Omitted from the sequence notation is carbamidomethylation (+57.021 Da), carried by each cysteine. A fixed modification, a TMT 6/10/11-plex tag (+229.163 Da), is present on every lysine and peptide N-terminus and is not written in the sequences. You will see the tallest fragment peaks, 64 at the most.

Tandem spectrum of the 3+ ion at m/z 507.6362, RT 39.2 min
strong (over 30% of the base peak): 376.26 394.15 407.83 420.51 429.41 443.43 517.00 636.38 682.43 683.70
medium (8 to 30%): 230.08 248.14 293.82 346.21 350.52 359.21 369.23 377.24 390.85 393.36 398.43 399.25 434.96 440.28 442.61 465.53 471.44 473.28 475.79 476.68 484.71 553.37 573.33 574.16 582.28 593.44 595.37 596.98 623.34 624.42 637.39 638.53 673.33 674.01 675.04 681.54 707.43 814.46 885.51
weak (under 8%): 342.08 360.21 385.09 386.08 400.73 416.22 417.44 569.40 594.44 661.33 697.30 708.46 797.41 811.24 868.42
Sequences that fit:
* RAENNAFLK 99%
Precursor mass error: -0.6 ppm | Share of listed intensity explained: 46% | Cleavages seen: 5 of 8 | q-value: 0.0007 | Protein match: Uncharacterized protein (PECAL_4P26480, A0A8J2SYB8) | Protein positions: 34-42
Fragment annotation: 293.82 = b3 2+, 359.21 = y1-NH3, 376.26 = y1, 377.24 = y1 iso1, 407.83 = b5 2+, 429.41 = a2, 440.28 = b2-NH3, 443.43 = b6 2+, 517.00 = b7 2+, 569.40 = b3-NH3, 573.33 = b8 2+, 636.38 = y3, 637.39 = y3 iso1, 707.43 = y4, 708.46 = y4 iso1, 797.41 = b5-NH3, 814.46 = b5, 868.42 = b6-NH3, 885.51 = b6

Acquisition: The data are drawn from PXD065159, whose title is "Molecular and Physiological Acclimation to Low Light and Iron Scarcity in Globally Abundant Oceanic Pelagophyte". Source species: Pelagomonas calceolata. Digest: trypsin. Fragmentation by CID; spectra measured on LTQ Orbitrap Velos. MS2 resolution: low (0.5 m/z tolerance).